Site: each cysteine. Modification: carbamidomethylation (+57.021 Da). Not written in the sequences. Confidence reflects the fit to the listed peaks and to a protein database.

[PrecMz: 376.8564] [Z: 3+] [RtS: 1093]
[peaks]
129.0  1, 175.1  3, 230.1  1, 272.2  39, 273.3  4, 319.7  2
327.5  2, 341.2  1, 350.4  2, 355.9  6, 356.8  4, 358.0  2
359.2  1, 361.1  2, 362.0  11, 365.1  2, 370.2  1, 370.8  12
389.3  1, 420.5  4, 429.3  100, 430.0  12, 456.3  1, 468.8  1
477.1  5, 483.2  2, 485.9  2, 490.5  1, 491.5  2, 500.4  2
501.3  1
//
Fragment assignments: 175.1 is y1 +R, 272.2 is y2 +P, 362.0 is y6^2, 429.3 is b7^2, 370.8 is parent-H2O^3
Putative peptide: LRHN(deam)GYDPR (prob. 85%); else anything else (prob. 15%)
Modified residues: deamidation on N4
Chemical formula: C48H73N17O15
Monoisotopic mass: 1127.5472 Da
From protein: Creatine kinase S-type, mitochondrial (Ckmt2, Q6P8J7)
Organism: Mus musculus
Residues the ladder does not order: L1-H3, N4-D7

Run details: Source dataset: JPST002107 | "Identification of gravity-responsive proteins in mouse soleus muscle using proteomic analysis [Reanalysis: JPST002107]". The material is from Mus musculus. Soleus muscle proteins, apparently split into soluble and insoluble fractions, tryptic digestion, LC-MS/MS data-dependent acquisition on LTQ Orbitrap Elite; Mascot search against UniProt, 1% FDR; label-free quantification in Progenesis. The peptides come from proteins digested with trypsin. Which instrument and fragmentation? LTQ Orbitrap Elite and CID. MS2 resolution: low (0.5 m/z tolerance).